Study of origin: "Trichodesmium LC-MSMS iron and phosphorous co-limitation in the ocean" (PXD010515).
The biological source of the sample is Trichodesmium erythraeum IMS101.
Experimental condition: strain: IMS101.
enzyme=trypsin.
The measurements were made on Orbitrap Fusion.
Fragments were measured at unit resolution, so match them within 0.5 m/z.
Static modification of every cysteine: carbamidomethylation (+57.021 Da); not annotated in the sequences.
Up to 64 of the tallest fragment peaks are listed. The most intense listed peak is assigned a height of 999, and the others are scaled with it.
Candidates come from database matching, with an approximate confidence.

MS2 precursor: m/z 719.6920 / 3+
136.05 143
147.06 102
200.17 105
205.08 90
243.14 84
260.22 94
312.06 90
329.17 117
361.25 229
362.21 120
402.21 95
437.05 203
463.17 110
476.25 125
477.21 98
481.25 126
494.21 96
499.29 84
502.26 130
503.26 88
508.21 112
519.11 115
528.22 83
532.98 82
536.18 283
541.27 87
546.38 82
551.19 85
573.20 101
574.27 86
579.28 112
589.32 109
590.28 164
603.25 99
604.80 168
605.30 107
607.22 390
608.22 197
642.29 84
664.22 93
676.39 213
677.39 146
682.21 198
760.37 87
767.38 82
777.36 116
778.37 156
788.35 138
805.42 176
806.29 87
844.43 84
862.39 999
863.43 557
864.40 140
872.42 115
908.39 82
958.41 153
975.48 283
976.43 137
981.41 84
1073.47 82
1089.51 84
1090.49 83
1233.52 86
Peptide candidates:
1) NQGHVAIGM(ox)GSNLGESLDTLK: high
PTMs: oxidation on M9; Chemical formula: C89H149N27O33S; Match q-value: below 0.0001; Order not shown by the fragments: N1-H4, I7-G8
What each peak is:
- y1, 147.06
- b2 or y2-NH3, 243.14
- y2, 260.22
- y3, 361.25
- b4, 437.05
- y4, 476.25
- a5, 508.21
- b5, 536.18
- a6, 579.28
- y5, 589.32
- b6, 607.22
- b6 13C, 608.22
- y6, 676.39
- b8-NH3, 760.37
- b8, 777.36
- y7-NH3, 788.35
- y7, 805.42
- y7 13C, 806.29
- y8-H2O, 844.43
- y8, 862.39
- y8 13C, 863.43
- y19++ or y9-NH3, 958.41
- y9, 975.48
- y9 13C, 976.43
- b10, 981.41
- y10, 1089.51
- y12, 1233.52